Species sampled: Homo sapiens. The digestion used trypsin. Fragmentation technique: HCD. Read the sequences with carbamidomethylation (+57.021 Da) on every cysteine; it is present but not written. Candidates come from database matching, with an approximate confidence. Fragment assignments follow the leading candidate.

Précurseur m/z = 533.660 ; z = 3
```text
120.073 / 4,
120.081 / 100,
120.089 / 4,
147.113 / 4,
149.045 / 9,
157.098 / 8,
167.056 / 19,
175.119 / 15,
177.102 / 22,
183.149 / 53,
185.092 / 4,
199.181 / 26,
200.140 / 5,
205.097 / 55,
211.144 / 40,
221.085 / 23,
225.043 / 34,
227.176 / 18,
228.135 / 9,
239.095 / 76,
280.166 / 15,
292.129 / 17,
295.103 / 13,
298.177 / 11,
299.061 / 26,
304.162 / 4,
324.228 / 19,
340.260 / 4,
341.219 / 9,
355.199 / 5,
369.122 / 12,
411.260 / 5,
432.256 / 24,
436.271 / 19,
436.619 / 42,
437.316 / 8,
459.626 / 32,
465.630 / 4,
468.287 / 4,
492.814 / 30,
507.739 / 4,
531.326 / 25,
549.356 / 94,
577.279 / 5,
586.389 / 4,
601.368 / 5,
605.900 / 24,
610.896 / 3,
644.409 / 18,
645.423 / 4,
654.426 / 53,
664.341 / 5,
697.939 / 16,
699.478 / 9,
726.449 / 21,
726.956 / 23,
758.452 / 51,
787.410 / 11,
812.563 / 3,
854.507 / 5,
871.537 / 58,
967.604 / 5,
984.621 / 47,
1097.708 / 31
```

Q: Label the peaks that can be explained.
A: y1 +R (175.119), y2 +E (304.162), y3 +K (432.256), y4 +V (531.326), y5 +L (644.409), y6 +N (758.452), y7 +L (871.537), y7++ (436.271), y8 +I (984.621), y8++ (492.814), y9 +I (1097.708), y9++ (549.356), y10++ +I (605.900), y11++ +P (654.426), y11+++ (436.619), y12++ +S (697.939), y12+++ (465.630), y13++ +G (726.449), b2 +FG (205.097), b3 +S (292.129), y7-NH3 (854.507), y11-H2O++ (645.423), a2 (177.102), internal-SP-CO (157.098), internal-PI-CO (183.149), internal-SP (185.092), internal-II-CO (199.181), internal-LN-CO (200.140), internal-PI (211.144), internal-II (227.176), internal-LN (228.135), internal-SPI-H2O (280.166), internal-SPI (298.177), internal-PII (324.228), internal-III (340.260), internal-ILN (341.219), internal-GSPI (355.199), internal-SPII (411.260), imm(F) (120.081), y13++ 13C (726.956)

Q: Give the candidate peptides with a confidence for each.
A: FGSPIIILNLVKER
Estimated probability: 99%
Next best: nothing close